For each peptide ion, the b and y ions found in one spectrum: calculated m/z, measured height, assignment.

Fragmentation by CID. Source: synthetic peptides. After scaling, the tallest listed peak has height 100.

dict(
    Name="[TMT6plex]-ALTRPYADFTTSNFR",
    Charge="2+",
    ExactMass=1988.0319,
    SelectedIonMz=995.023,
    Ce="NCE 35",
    Mz=np.array([301.2073, 322.1874, 414.2914, 436.2303, 515.3391, 523.2623, 529.7487, 559.3138, 624.3100, 632.8480, 671.4402, 683.3718, 725.3577, 733.8957, 737.8573, 768.4929, 777.4117, 788.3812, 834.4332, 844.9232, 872.4261, 907.9673, 931.5563, 987.4531, 1002.5934, 1058.4901, 1117.6204, 1264.6887, 1318.6062, 1365.7365, 1466.7841, 1553.8162, 1667.8590, 1814.9275]),
    rel=np.array([3, 1, 6, 1, 5, 3, 1, 9, 2, 1, 10, 2, 3, 2, 2, 2, 3, 1, 16, 1, 100, 9, 4, 1, 2, 2, 98, 2, 27, 2, 1, 1, 2, 5]),
    assignment=["b1", "y2", "b2", "y3", "b3", "y4", "y9 2+", "b8 2+", "y5", "b9 2+", "b4", "b10 2+", "y6", "b11 2+", "y12 2+", "b5", "b12 2+", "y13 2+", "b13 2+", "y14 2+", "y7", "b14 2+", "b6", "y8", "b7", "y9", "b8", "b9", "y11", "b10", "b11", "b12", "b13", "b14"]
)

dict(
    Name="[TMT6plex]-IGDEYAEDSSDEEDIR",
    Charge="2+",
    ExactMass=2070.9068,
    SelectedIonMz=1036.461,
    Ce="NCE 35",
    Mz=np.array([288.2030, 343.2543, 400.2757, 403.2299, 515.3027, 532.2725, 533.2202, 644.3453, 661.3151, 776.3421, 779.3130, 807.4086, 863.3741, 878.4457, 950.4061, 1007.4883, 1065.4331, 1122.5153, 1194.4757, 1209.5472, 1265.5128, 1296.5793, 1411.6062, 1428.5762, 1540.6488, 1557.6188, 1669.6914, 1672.6456, 1729.6671, 1784.7184, 1897.8025]),
    rel=np.array([5, 7, 3, 4, 69, 6, 1, 22, 44, 3, 6, 17, 6, 17, 94, 24, 14, 100, 7, 6, 12, 4, 49, 17, 16, 38, 7, 2, 12, 78, 7]),
    assignment=["y2", "b1", "b2", "y3", "b3", "y4", "y9 2+", "b4", "y5", "y6", "y13 2+", "b5", "y7", "b6", "y8", "b7", "y9", "b8", "y10", "b9", "y11", "b10", "b11", "y12", "b12", "y13", "b13", "y14", "y15", "b14", "b15"]
)

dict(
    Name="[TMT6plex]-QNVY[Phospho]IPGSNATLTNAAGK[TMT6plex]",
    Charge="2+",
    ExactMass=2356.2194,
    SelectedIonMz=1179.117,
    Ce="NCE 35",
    Mz=np.array([358.2288, 376.2757, 433.2972, 472.2717, 504.3343, 571.3401, 575.3714, 689.4144, 772.4357, 790.4620, 814.3698, 903.5461, 927.4539, 1004.5938, 1024.5066, 1075.6309, 1081.5281, 1189.6738, 1276.7058, 1282.6030, 1333.7273, 1353.6401, 1430.7800, 1543.8641, 1567.7719, 1782.8625, 1786.8938, 1853.8997, 1885.9622, 1924.9368, 1981.9581, 2000.0051]),
    rel=np.array([3, 4, 8, 9, 6, 15, 6, 8, 2, 15, 33, 10, 71, 9, 2, 9, 5, 4, 6, 4, 4, 5, 100, 11, 2, 2, 6, 2, 3, 5, 3, 2]),
    assignment=["b1", "y1", "y2", "b2", "y3", "b3", "y4", "y5", "y14 2+", "y6", "b4", "y7", "b5", "y8", "b6", "y9", "b7", "y10", "y11", "b9", "y12", "b10", "y13", "y14", "b12", "b14", "y15", "b15", "y16", "b16", "b17", "y17"]
)

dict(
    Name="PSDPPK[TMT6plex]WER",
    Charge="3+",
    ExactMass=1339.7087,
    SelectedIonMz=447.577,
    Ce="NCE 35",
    Mz=np.array([175.1190, 185.0921, 300.1190, 304.1616, 397.1718, 424.2530, 426.2448, 472.7794, 519.2845, 521.3058, 578.8193, 583.8058, 622.3353]),
    rel=np.array([3, 2, 10, 1, 1, 4, 8, 6, 2, 100, 17, 6, 19]),
    assignment=["y1", "b2", "b3", "y2", "b4", "y4 2+", "b6 2+", "y5 2+", "b7 2+", "y6 2+", "y7 2+", "b8 2+", "y8 2+"]
)

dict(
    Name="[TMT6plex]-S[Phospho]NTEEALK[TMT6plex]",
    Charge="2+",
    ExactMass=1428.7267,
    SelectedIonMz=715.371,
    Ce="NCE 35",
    Mz=np.array([345.2234, 376.2757, 397.1686, 409.7447, 460.2685, 489.3598, 511.2115, 517.2900, 560.3969, 612.2592, 689.4395, 741.3018, 818.4821, 870.3444, 919.5298, 941.3815, 1033.5728, 1054.4656]),
    rel=np.array([3, 96, 37, 2, 2, 56, 10, 7, 100, 19, 97, 21, 46, 51, 30, 27, 70, 56]),
    assignment=["y4 2+", "y1", "b1", "y5 2+", "y6 2+", "y2", "b2", "y7 2+", "y3", "b3", "y4", "b4", "y5", "b5", "y6", "b6", "y7", "b7"]
)

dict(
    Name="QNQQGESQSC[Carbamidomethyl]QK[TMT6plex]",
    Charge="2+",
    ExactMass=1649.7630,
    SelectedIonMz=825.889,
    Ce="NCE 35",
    Mz=np.array([371.1674, 376.2757, 499.2259, 504.3343, 556.2474, 576.7795, 640.8088, 664.3650, 685.2900, 704.8380, 751.3970, 761.8595, 772.3220, 879.4556, 900.3806, 966.4876, 987.4126, 1095.5302, 1147.4432, 1152.5516, 1275.5018, 1280.6102, 1408.6688]),
    rel=np.array([7, 26, 6, 27, 2, 2, 30, 43, 11, 32, 95, 10, 10, 23, 9, 100, 5, 20, 1, 77, 5, 11, 2]),
    assignment=["b3", "y1", "b4", "y2", "b5", "y8 2+", "y9 2+", "y3", "b6", "y10 2+", "y4", "y11 2+", "b7", "y5", "b8", "y6", "b9", "y7", "b10", "y8", "b11", "y9", "y10"]
)

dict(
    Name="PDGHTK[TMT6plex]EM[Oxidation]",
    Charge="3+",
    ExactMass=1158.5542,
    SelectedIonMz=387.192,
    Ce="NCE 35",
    Mz=np.array([166.0532, 204.0873, 213.0870, 254.6112, 270.1085, 295.0958, 326.6805, 377.2043, 407.1674, 433.2401, 445.7338, 474.2445, 497.7614, 508.2150, 531.7580, 652.3537, 753.4014]),
    rel=np.array([17, 1, 9, 4, 2, 6, 5, 8, 7, 52, 7, 32, 57, 4, 100, 3, 2]),
    assignment=["y1", "b4 2+", "b2", "b5 2+", "b3", "y2", "y3 2+", "y4 2+", "b4", "b6 2+", "y5 2+", "y6 2+", "b7 2+", "b5", "y7 2+", "y3", "y4"]
)